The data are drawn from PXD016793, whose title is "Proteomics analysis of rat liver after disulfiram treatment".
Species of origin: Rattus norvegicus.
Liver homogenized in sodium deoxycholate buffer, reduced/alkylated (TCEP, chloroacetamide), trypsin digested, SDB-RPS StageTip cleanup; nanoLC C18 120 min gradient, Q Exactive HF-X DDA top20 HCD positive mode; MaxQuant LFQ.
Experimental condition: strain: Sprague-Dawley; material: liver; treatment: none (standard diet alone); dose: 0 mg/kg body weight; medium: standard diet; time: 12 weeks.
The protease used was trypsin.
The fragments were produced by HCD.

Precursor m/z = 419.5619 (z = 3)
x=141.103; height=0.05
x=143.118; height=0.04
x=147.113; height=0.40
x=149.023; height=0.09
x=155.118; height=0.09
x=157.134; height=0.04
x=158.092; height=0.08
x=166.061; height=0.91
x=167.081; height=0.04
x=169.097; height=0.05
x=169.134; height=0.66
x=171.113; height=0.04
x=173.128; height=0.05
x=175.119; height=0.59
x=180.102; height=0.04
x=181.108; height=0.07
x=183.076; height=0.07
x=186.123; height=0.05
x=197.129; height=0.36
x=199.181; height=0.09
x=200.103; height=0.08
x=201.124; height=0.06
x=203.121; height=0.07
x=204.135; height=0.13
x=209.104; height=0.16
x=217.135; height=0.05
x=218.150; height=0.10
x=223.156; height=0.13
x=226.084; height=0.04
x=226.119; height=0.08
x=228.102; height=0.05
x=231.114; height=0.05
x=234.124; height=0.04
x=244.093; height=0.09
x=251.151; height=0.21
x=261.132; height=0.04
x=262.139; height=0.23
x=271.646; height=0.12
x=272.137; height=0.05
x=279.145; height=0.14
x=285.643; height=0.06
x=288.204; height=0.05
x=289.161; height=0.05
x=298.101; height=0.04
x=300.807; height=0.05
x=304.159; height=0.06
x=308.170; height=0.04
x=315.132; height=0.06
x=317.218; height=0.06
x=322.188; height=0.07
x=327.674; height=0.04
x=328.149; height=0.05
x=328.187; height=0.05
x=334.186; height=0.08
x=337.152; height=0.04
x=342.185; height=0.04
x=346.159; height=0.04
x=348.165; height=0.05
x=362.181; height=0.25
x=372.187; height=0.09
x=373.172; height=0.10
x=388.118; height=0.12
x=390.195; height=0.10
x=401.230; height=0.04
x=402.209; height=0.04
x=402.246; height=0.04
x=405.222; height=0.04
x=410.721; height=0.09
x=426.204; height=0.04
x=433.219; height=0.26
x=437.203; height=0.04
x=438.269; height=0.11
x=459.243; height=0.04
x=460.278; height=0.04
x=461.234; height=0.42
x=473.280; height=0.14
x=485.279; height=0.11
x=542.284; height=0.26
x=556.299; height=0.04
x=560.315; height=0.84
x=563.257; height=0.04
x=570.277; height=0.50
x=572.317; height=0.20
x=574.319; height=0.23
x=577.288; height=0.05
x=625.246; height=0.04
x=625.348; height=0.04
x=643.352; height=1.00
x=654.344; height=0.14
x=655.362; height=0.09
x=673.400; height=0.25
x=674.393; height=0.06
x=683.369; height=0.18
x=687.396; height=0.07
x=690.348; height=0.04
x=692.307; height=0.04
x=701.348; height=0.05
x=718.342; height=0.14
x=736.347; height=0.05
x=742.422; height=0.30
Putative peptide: [Glu->pyro-Glu]-ELHAHLLAQDK 55%
What each peak is:
- 147.113: y1
- 197.129: a2
- 262.139: y2
- 285.643: b5^2
- 315.132: internal AQD
- 322.188: internal LHA
- 334.186: a3
- 342.185: b6^2
- 346.159: internal HAH
- 362.181: b3
- 372.187: y3-H2O
- 373.172: y3-NH3
- 390.195: y3
- 405.222: a4
- 433.219: b4
- 459.243: internal LHAH
- 461.234: y4
- 542.284: a5
- 570.277: b5
- 574.319: y5
- 687.396: y6